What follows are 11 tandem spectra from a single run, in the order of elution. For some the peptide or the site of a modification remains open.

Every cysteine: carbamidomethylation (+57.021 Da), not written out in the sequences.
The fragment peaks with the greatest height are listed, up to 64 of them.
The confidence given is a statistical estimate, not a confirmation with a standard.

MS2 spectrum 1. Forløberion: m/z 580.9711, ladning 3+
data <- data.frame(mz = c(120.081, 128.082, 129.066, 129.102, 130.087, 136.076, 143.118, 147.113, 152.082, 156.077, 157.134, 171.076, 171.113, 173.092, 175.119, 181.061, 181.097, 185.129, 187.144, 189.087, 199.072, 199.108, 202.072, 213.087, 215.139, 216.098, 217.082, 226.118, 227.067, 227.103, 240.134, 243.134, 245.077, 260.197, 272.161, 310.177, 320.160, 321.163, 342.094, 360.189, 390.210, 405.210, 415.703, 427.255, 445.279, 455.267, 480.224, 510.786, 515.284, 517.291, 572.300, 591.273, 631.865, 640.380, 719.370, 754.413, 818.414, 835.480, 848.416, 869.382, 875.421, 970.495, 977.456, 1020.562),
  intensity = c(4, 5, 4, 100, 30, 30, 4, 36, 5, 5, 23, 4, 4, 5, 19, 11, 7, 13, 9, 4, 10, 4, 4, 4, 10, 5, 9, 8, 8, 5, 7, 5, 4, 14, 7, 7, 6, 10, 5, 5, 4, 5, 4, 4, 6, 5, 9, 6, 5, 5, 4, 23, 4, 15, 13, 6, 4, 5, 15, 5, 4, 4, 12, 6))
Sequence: EDDTPQKRPLDGQIK with an M+1 precursor
Posterior probability: 90%
Theoretical neutral mass: 1738.8850 Da | Protein: Uncharacterized protein (TDE_2305, Q73KB4)
Assignments: y(1) 147.113, y(2) 260.197, y(4) 445.279, y(11)++ 640.380, b(2) 245.077, y(1)-H2O 129.102, y(1)-NH3 130.087, y(8)-NH3++ 455.267, y(11)-NH3++ 631.865, b(2)-H2O 227.067, b(3)-H2O 342.094, a(2) 217.082

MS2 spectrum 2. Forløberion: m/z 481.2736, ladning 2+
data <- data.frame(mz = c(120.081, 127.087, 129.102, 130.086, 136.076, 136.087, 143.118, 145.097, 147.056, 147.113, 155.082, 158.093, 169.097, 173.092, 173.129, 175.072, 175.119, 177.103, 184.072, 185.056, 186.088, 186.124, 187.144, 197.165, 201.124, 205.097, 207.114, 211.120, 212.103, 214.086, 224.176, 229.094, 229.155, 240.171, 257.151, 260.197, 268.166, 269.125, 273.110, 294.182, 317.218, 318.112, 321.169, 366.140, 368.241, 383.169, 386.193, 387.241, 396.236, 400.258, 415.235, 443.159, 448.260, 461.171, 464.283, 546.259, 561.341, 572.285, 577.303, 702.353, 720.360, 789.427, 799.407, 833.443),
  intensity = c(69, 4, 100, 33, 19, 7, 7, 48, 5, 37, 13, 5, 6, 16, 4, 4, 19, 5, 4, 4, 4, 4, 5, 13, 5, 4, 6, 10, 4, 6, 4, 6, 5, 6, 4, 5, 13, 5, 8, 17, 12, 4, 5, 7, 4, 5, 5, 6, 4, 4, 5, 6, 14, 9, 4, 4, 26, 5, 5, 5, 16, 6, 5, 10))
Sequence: KIE(+14.02)EMGIK
Posterior probability: 85%
Theoretical neutral mass: 960.5314 Da | Error: +1.3 ppm | Protein: Glycine reductase complex proprotein GrdE2 (grdE-2, Q73KU7)
Assignments: y(1) 147.113, y(2) 260.197, y(3) 317.218, y(4) 448.260, y(5) 577.303, y(6) 720.360, y(7) 833.443, b(6) 702.353, y(1)-H2O 129.102, y(1)-NH3 130.086, b(2)-H2O 224.176

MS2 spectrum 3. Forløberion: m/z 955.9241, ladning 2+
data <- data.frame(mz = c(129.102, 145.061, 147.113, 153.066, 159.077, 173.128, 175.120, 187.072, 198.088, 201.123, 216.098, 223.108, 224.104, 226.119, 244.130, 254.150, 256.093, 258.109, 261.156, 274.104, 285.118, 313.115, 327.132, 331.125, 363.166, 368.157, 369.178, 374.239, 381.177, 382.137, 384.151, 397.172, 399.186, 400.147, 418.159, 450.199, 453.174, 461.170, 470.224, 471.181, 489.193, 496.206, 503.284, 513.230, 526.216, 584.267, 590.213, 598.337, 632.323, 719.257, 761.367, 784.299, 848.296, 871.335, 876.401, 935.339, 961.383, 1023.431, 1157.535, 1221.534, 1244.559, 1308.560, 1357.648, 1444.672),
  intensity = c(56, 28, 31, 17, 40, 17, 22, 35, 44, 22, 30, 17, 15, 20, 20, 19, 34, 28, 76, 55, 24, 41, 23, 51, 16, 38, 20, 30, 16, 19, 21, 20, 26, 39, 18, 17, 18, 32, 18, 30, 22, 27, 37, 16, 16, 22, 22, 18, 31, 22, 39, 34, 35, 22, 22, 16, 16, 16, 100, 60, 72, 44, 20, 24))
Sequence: GSADASLSPTM(+15.99)DEEEINK with an M+1 precursor
Posterior probability: 99%
Theoretical neutral mass: 1908.8259 Da | Protein: Modulator of DNA gyrase family protein (TDE_1310, Q73N46)
Assignments: y(1) 147.113, y(2) 261.156, y(3) 374.239, y(4) 503.284, y(5) 632.323, y(6) 761.367, y(7) 876.401, y(8) 1023.431, y(10) 1221.534, y(11) 1308.560, b(2) 145.061, b(3) 216.098, b(4) 331.125, b(6) 489.193, y(1)-H2O 129.102, y(2)-NH3 244.130, y(10)-CH4SO 1157.535, y(11)-CH4SO 1244.559, y(12)-CH4SO 1357.648, y(13)-CH4SO 1444.672, b(3)-H2O 198.088, b(4)-H2O 313.115, b(5)-H2O 384.151, b(6)-H2O 471.181, b(7)-H2O 584.267, SAD-H2O internal 256.093, ADA internal 258.109, SAD internal 274.104, PTM(+15.99)D internal 461.170, PTM(+15.99)DE internal 590.213, PTM(+15.99)DEE internal 719.257

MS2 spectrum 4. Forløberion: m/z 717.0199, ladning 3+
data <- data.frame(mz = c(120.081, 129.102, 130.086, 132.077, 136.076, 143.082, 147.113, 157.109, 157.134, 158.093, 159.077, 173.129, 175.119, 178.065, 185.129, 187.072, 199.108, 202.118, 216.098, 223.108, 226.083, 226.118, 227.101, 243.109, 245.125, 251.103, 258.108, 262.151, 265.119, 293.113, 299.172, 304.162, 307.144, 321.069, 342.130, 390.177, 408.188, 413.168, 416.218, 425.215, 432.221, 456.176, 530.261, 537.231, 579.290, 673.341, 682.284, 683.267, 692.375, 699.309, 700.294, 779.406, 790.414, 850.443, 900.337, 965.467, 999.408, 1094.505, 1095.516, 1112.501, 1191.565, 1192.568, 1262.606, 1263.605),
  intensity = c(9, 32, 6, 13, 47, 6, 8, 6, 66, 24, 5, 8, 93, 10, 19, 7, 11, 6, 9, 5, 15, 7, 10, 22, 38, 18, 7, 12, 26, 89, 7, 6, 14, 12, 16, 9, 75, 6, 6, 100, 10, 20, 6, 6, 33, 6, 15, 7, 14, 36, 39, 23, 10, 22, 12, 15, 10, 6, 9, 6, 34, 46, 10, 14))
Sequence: AINQNTDKAPEDASLFQER with an M+2 precursor
Posterior probability: 98%
Theoretical neutral mass: 2146.0291 Da | Protein: FeS assembly protein SufB (sufB, Q73PX8)
Assignments: y(1) 175.119, y(2) 304.162, y(3) 432.221, y(4) 579.290, y(5) 692.375, y(6) 779.406, y(7) 850.443, y(8) 965.467, y(9) 1094.505, y(10) 1191.565, y(11) 1262.606, b(2) 185.129, b(3) 299.172, y(1)-H2O 157.109, y(1)-NH3 158.093, a(2) 157.134, PED internal 342.130, APED internal 413.168, Imm-F 120.081, y(9) iso1 1095.516, y(10) iso1 1192.568, y(11) iso1 1263.605

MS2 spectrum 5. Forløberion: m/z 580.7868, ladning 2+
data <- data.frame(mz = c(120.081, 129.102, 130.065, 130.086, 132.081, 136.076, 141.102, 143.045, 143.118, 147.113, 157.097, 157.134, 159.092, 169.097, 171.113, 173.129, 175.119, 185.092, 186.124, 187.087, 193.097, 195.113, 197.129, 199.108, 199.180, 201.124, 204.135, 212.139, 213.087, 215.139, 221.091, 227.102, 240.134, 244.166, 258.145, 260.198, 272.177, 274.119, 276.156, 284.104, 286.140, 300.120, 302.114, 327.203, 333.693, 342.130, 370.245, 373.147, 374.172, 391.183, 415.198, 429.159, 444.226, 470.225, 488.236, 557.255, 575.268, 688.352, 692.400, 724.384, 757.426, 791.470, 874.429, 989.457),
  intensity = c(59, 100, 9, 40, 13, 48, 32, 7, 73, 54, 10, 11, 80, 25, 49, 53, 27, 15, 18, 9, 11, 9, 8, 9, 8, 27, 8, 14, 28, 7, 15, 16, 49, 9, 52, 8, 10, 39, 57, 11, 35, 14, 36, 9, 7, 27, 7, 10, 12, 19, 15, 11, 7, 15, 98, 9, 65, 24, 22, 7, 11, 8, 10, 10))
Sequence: VADWLSPDEK with an M+1 precursor
Posterior probability: 99%
Theoretical neutral mass: 1158.5557 Da | Protein: Polysaccharide deacetylase family protein (TDE_2434, Q73JI4)
Assignments: y(1) 147.113, y(2) 276.156, y(3) 391.183, y(4) 488.236, y(5) 575.268, y(6) 688.352, y(7) 874.429, y(8) 989.457, b(2) 171.113, b(3) 286.140, y(1)-H2O 129.102, y(1)-NH3 130.086, y(4)-H2O 470.225, y(5)-H2O 557.255, a(2) 143.118, a(3) 258.145, SP-CO internal 157.097, LS-CO internal 173.129, SP internal 185.092, LS internal 201.124, PD internal 213.087, DW-CO internal 274.119, SPD internal 300.120, DW internal 302.114, PDE internal 342.130, DWL internal 415.198, SPDE internal 429.159, Imm-W 159.092

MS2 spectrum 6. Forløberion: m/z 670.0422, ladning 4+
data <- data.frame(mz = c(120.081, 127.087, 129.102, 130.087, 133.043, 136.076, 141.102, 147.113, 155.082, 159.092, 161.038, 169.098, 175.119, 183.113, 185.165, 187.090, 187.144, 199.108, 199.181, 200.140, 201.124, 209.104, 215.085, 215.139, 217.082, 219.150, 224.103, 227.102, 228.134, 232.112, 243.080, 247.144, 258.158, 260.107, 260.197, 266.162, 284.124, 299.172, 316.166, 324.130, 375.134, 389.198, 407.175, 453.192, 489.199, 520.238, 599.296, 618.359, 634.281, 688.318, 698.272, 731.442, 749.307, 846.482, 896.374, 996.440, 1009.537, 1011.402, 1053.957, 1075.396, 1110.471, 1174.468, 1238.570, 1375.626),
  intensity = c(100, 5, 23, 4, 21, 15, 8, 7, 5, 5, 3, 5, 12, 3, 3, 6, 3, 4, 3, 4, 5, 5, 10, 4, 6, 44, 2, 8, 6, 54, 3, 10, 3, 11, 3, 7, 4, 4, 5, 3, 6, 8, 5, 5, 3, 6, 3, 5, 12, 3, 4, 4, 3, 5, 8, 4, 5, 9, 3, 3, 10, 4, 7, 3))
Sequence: FVCVDGPEFDAHKVDFDNMM(+15.99)MR with an M+1 precursor
Posterior probability: 35%
Close rivals: FVCVDGPEFDAHKVDFDNMMM(+15.99)R with an M+1 precursor (prob. 30%); FVCVDGPEFDAHKVDFDNM(+15.99)MMR with an M+1 precursor (prob. 5%)
Localization is not certain.
Assignments, taking the likeliest candidate: y(1) 175.119, y(3) 453.192, y(3)++ 227.102, y(5) 698.272, y(8) 1075.396, y(9) 1174.468, b(2) 247.144, b(3) 407.175, y(3)-CH4SO 389.198, y(4)-CH4SO 520.238, y(5)-CH4SO 634.281, y(6)-CH4SO 749.307, y(7)-CH4SO 896.374, y(8)-CH4SO 1011.402, y(9)-CH4SO 1110.471, y(10)-CH4SO 1238.570, y(11)-CH4SO 1375.626, a(2) 219.150, GPE internal 284.124, DAH internal 324.130, CVD internal 375.134, PEFD internal 489.199, Imm-F 120.081, Imm-C(cam) 133.043

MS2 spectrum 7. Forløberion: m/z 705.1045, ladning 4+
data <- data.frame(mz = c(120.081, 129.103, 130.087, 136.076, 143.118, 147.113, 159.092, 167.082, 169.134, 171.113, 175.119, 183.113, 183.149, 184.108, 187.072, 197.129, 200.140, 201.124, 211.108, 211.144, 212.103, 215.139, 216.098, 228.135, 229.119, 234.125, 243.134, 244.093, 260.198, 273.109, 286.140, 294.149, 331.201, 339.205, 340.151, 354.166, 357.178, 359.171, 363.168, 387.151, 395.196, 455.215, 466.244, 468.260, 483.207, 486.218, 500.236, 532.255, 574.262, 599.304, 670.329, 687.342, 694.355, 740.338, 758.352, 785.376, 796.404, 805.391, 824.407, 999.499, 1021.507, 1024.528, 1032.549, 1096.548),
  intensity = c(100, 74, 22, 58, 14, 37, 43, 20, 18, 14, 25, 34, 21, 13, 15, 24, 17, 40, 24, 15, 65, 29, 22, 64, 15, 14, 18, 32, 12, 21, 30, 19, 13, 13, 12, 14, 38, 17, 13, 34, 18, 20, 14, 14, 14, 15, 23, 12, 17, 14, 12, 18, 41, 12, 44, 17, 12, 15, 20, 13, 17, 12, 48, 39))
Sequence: LNEE(+14.02)VADLPNFTNIHPLQPEHTM(+15.99)K
Posterior probability: 85%
Theoretical neutral mass: 2816.3803 Da | Error: +3.0 ppm | Protein: Probable glycine dehydrogenase (decarboxylating) subunit 2 (gcvPB, P62031)
Assignments: y(1) 147.113, y(2) 294.149, y(3) 395.196, y(4) 532.255, y(6) 758.352, y(8) 999.499, y(9) 1096.548, b(2) 228.135, b(3) 357.178, b(4) 500.236, b(5) 599.304, b(7) 785.376, y(1)-H2O 129.103, y(1)-NH3 130.087, y(3)-CH4SO 331.201, y(4)-CH4SO 468.260, y(6)-CH4SO 694.355, y(6)-H2O 740.338, y(9)-CH4SO 1032.549, b(2)-NH3 211.108, b(3)-NH3 340.151, b(4)-NH3 483.207, a(2) 200.140, VAD internal 286.140, PLQ internal 339.205, PNF internal 359.171, NFT internal 363.168, NEE(+14.02) internal 387.151, TNIH internal 466.244, NEE(+14.02)V internal 486.218, PNFTN internal 574.262, Imm-F 120.081

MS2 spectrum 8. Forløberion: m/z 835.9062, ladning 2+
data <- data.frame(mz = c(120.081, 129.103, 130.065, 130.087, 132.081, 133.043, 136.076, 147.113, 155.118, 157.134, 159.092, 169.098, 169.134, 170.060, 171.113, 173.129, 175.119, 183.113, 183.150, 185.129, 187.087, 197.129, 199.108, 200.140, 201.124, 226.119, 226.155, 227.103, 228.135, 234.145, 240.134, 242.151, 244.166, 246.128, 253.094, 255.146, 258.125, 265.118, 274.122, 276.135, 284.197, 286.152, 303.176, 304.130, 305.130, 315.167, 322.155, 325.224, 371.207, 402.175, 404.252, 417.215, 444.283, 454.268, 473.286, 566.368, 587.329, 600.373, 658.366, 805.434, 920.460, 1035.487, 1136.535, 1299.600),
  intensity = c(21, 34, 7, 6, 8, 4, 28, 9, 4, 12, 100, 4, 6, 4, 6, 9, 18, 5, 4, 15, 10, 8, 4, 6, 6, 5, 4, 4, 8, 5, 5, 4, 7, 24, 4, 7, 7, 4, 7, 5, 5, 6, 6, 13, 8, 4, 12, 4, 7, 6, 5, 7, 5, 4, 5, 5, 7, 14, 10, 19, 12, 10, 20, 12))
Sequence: LAWYTDDFANAVQR with an M+1 precursor
Posterior probability: 99%
Theoretical neutral mass: 1668.7896 Da | Protein: Antigen, putative (TDE_2242, Q73KH6)
Assignments: y(1) 175.119, y(2) 303.176, y(4) 473.286, y(5) 587.329, y(6) 658.366, y(7) 805.434, y(8) 920.460, y(9) 1035.487, y(10) 1136.535, y(11) 1299.600, b(2) 185.129, b(3) 371.207, y(2)-NH3 286.152, a(2) 157.134, AV internal 171.113, VQ-CO internal 200.140, VQ internal 228.135, AW internal 258.125, YT internal 265.118, Imm-F 120.081, Imm-Y 136.076, Imm-W 159.092

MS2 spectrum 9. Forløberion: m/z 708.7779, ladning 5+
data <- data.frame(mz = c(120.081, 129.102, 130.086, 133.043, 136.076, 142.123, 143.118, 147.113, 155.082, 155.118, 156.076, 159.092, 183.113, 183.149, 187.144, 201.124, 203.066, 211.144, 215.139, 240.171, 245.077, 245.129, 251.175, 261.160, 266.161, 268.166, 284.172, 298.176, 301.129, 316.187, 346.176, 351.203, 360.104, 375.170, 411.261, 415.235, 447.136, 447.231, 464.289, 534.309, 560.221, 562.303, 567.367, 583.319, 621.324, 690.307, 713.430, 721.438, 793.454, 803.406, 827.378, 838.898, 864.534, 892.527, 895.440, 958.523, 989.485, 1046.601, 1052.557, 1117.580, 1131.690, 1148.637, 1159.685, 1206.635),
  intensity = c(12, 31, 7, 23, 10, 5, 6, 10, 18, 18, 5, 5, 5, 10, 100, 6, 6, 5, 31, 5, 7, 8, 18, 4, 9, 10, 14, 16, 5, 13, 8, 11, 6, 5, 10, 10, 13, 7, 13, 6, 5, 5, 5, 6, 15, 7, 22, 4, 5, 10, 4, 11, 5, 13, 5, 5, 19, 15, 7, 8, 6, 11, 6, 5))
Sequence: TITLCPIDTRPIVPGILSDEDIKWLNEYHK with an M+3 precursor
Posterior probability: 90%
Theoretical neutral mass: 3535.8385 Da | Protein: Peptidase, M24 family protein (TDE_1482, Q73MM6)
Assignments: y(1) 147.113, y(2) 284.172, y(3) 447.231, y(6) 803.406, y(7) 989.485, y(8) 1117.580, y(13)++ 838.898, y(14)++ 895.440, b(2) 215.139, b(3) 316.187, y(1)-H2O 129.102, y(1)-NH3 130.086, y(2)-H2O 266.161, b(3)-H2O 298.176, b(4)-H2O 411.261, a(2) 187.144, PGI internal 268.166, DED internal 360.104, TLC internal 375.170, SDED internal 447.136, PIVPG internal 464.289, PIDTR internal 583.319, Imm-C(cam) 133.043, Imm-Y 136.076, Imm-W 159.092

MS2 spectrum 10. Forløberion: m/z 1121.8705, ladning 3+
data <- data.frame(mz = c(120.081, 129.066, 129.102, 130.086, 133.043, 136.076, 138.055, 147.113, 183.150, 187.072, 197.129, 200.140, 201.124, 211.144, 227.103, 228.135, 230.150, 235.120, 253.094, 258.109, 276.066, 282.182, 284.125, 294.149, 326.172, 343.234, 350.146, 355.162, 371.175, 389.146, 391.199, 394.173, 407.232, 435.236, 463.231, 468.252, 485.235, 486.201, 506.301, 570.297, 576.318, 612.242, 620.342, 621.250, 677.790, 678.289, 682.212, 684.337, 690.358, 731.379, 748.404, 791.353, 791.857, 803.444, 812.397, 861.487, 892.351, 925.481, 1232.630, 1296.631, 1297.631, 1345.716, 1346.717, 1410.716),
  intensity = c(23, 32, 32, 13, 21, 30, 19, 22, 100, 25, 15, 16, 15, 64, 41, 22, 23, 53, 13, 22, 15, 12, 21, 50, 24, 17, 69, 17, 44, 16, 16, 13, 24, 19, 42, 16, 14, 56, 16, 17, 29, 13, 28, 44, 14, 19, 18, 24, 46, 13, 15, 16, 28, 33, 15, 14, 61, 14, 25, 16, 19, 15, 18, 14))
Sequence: AGEPLCDGSFDPHDILNILGENALQNYLM(+15.99)K with an M+3 precursor
Posterior probability: 70%
Close rivals: AGEPLCDGSFDPHDILNILGEN(+0.98)ALQNYLM(+15.99)K with an M+2 precursor (prob. 10%); AGEPLCDGSFDPHDILN(+0.98)ILGENALQNYLM(+15.99)K with an M+2 precursor (prob. 10%)
The extra dalton could be deamidation or an isotope peak.
Protein: DNA-directed RNA polymerase subunit beta' (rpoC, Q73JJ8)
Assignments, taking the likeliest candidate: y(1) 147.113, y(2) 294.149, y(3) 407.232, y(4) 570.297, y(5) 684.337, y(6) 812.397, y(7) 925.481, y(11) 1296.631, b(2) 129.066, b(3) 258.109, b(4) 355.162, b(5) 468.252, y(1)-H2O 129.102, y(1)-NH3 130.086, y(2)-CH4SO 230.150, y(3)-CH4SO 343.234, y(4)-CH4SO 506.301, y(5)-CH4SO 620.342, y(6)-CH4SO 748.404, y(7)-CH4SO 861.487, y(11)-CH4SO 1232.630, y(12)-CH4SO 1345.716, GEP internal 284.125, DPH internal 350.146, PLC internal 371.175, NYL internal 391.199, PHDI internal 463.231, PLCD internal 486.201, PHDIL internal 576.318, PHDILN internal 690.358, Imm-F 120.081, Imm-C(cam) 133.043, Imm-Y 136.076, y(11) iso1 1297.631, y(12)-CH4SO iso1 1346.717

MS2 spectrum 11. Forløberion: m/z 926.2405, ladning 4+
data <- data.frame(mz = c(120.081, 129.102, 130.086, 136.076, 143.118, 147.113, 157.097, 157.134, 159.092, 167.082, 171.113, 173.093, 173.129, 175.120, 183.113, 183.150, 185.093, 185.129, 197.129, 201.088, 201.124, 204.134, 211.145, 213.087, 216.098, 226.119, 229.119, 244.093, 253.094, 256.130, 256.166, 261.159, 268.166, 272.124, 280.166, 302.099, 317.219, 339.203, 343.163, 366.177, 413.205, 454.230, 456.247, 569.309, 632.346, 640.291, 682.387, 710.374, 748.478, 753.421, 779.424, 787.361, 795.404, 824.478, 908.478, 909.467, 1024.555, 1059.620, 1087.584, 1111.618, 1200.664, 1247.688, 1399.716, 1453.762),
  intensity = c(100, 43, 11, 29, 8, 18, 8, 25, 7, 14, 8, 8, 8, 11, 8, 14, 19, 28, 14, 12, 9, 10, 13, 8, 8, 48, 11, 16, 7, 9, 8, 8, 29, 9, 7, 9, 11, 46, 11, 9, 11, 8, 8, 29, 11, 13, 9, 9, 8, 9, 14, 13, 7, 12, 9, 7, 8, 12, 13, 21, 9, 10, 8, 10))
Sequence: ALAEALFKENLFPQIDADFIDNISSLAAIHDIGK with an M+2 precursor
Posterior probability: 90%
Theoretical neutral mass: 3698.9196 Da | Protein: HD domain protein (TDE_1467, Q73MP1)
Assignments: y(1) 147.113, y(2) 204.134, y(3) 317.219, y(5) 569.309, y(6) 682.387, y(7) 753.421, y(8) 824.478, y(11) 1111.618, y(14) 1453.762, b(2) 185.129, b(3) 256.166, b(5) 456.247, b(10) 1087.584, b(11) 1200.664, y(1)-H2O 129.102, y(1)-NH3 130.086, a(2) 157.134, AEA internal 272.124, DAD internal 302.099, PQI internal 339.203, IDN internal 343.163, IHD internal 366.177, PQID internal 454.230, PQIDAD internal 640.291, Imm-F 120.081

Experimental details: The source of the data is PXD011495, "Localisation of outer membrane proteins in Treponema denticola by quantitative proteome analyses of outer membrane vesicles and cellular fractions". Sample from Treponema denticola ATCC 35405. Experimental condition: strain: ATCC 35405. The peptides come from proteins digested with trypsin. Note that the data were acquired on Q Exactive with HCD fragmentation.